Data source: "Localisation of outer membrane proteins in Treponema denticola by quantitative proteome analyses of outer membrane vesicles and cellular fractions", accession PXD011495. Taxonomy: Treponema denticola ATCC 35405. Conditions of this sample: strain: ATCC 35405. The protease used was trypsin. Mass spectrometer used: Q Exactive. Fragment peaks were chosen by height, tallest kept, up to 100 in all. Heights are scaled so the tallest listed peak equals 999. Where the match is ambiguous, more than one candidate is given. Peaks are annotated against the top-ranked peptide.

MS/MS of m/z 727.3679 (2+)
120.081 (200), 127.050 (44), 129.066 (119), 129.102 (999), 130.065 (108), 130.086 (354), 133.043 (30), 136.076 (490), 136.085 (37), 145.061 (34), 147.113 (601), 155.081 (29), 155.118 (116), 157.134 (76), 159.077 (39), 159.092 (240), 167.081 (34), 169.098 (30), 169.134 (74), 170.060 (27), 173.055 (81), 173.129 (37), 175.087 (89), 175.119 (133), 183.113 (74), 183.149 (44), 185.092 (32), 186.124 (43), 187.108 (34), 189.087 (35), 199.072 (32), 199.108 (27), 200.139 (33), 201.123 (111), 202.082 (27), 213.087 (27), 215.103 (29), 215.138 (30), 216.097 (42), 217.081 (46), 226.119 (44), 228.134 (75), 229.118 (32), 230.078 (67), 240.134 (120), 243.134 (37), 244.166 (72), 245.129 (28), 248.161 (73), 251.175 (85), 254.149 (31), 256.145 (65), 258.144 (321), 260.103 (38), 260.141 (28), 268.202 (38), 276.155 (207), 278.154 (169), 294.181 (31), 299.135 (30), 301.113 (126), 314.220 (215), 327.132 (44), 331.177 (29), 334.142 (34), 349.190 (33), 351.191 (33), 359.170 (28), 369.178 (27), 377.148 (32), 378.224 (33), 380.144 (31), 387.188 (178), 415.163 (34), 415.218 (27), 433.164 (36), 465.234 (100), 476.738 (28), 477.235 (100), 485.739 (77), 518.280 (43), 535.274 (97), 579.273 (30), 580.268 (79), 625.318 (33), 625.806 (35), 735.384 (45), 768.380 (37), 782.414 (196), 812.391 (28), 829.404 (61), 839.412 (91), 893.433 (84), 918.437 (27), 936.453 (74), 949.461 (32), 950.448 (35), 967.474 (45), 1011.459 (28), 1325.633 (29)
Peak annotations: 129.10 -> y1-H2O, 147.11 -> y1, 136.08 -> imm Y, 130.09 -> y1-NH3, 258.14 -> y2-H2O, 159.09 -> imm W, 276.16 -> y2, 387.19 -> y3-H2O, 839.41 -> y7, 936.45 -> b8, 967.47 -> y8, 518.28 -> y4, 186.12 -> b2, 768.38 -> y6, 950.45 -> y8-NH3, 625.81 -> y10-H2O++, 949.46 -> y8-H2O, 169.10 -> b2-NH3, 1325.63 -> y11, 359.17 -> internal-GW[Oxidation]V, 918.44 -> b8-H2O
Leading candidate: KGW[Oxidation]VQASYLEEK
P(correct): 75%